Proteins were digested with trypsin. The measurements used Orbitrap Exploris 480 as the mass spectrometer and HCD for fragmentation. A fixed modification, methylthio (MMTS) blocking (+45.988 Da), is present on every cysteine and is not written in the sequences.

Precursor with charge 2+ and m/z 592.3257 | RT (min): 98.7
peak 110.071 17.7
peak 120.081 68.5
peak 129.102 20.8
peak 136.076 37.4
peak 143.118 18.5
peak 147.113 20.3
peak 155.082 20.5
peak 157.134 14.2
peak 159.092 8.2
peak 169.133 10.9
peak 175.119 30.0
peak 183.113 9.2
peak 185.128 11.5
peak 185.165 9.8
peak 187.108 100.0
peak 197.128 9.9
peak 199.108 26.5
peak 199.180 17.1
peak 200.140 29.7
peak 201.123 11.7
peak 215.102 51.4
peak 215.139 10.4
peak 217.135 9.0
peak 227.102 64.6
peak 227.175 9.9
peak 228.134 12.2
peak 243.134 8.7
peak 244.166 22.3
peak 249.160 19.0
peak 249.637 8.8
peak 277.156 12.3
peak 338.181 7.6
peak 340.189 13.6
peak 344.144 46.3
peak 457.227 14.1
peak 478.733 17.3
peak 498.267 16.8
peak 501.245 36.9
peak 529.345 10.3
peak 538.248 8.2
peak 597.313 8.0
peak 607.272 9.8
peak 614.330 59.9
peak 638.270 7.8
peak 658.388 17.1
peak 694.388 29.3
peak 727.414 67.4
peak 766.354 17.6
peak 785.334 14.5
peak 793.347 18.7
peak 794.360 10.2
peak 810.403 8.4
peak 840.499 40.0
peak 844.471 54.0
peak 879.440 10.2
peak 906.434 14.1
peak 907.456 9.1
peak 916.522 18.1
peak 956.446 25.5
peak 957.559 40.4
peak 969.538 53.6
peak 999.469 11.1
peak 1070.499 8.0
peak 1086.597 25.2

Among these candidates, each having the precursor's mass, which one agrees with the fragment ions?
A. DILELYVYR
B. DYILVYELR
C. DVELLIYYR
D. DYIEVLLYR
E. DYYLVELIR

C fits best. b and y ions matched in the spectrum: 2 for A, 2 for B, 10 for C, 2 for D and 1 for E.

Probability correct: 99%
Fragment assignments:
136.076: imm(Y)
175.119: y1
187.108: a2
215.102: b2
338.181: y2
344.144: b3
457.227: b4
501.245: y3
614.330: y4
727.414: y5
840.499: y6
969.538: y7